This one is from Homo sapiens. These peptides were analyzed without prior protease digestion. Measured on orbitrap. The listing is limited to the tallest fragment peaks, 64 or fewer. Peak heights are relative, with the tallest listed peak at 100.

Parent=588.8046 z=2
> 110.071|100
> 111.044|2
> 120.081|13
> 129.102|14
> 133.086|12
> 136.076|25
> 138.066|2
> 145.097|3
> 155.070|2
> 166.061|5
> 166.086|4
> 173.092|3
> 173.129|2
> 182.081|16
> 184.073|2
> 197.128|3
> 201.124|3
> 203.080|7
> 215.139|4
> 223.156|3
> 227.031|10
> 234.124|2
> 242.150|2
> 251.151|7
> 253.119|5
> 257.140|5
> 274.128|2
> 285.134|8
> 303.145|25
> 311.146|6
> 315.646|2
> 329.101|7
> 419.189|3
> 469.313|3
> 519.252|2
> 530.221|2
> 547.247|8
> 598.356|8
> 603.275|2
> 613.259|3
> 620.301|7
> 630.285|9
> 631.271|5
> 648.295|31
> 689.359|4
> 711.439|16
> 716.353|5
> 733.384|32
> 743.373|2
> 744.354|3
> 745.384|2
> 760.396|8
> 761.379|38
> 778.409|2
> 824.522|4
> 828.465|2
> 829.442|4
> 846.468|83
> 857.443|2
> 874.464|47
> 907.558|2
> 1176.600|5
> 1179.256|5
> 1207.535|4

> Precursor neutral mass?
It is 1175.595 Da, since (m/z − 1.00728) × 2 gives that value.

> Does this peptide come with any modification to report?
No modification to report.

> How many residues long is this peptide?
The peptide is 9 residues long.

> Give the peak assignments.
{"166.086": "y1", "303.145": "y2", "419.189": "b3", "547.247": "b4", "274.128": "b4²⁺", "648.295": "b5", "761.379": "b6", "874.464": "b7", "285.134": "y2-H2O", "530.221": "b4-NH3", "630.285": "b5-H2O", "631.271": "b5-NH3", "315.646": "b5-H2O²⁺", "743.373": "b6-H2O", "744.354": "b6-NH3", "857.443": "b7-NH3", "519.252": "a4", "620.301": "a5", "733.384": "a6", "846.468": "a7", "1176.600": "prec", "197.128": "internal TI-H2O", "215.139": "internal TI", "223.156": "internal LH-CO", "251.151": "internal LH", "110.071": "imm H", "120.081": "imm F"}

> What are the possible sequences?
1) RMMQTILHF	confident, 99%
Likely co-fragmented peptide: KQIVEILTAY, 2+, precursor 589.34. Ions: y1 182.081, y2 253.119, b4 469.313, b5 598.356, b6 711.439, b7 824.522